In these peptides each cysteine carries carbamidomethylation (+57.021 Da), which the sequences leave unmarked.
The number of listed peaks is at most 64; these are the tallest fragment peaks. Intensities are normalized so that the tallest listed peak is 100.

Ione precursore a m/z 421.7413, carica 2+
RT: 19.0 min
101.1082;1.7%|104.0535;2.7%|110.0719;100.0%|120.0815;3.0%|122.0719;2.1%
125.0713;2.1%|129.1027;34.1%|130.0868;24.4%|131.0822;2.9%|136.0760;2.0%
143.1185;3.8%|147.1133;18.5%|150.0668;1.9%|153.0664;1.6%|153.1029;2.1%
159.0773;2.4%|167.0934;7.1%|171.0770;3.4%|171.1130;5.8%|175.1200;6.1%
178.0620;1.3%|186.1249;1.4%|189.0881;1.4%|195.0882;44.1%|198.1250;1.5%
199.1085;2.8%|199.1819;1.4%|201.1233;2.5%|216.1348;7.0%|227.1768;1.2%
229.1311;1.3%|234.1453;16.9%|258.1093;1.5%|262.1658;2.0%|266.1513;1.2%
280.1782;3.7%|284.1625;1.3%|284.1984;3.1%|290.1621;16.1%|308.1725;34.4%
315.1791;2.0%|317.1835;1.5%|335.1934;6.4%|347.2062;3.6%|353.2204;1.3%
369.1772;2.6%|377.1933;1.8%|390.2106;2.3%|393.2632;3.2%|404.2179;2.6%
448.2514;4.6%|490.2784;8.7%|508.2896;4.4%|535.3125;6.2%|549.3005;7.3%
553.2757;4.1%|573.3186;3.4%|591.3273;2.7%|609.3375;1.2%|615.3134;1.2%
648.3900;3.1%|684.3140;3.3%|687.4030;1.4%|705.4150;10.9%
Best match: HGILSTSK (0.99)
Modifications: none | Chemical formula: C36H63N11O12 | Mass error: +2.7 ppm | Cleavages seen: 6 of 7 | Observed mass: 841.468 Da
Fragment ions: 101.1082 immonium K | 110.0719 immonium H | 129.1027 y1-H2O+ | 130.0868 y1-NH3+ | 143.1185 GI-CO internal | 147.1133 y1+ | 167.0934 a2+ | 171.0770 ST-H2O internal | 171.1130 GI internal | 189.0881 ST internal | 195.0882 b2+ | 199.1819 IL-CO internal | 201.1233 LS internal | 216.1348 y2-H2O+ | 227.1768 IL internal | 234.1453 y2+ | 280.1782 a3+ | 284.1984 GIL internal | 290.1621 b3-H2O+ | 308.1725 b3+ | 317.1835 y3-H2O+ | 335.1934 y3+ | 404.2179 y4-H2O+ | 490.2784 b5-H2O+ | 508.2896 b5+ | 535.3125 y5+ | 591.3273 b6-H2O+ | 609.3375 b6+ | 648.3900 y6+ | 687.4030 y7-H2O+ | 705.4150 y7+

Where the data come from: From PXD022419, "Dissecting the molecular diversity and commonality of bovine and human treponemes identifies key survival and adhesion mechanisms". Enzyme used for proteolysis: trypsin. Instrument = Q Exactive.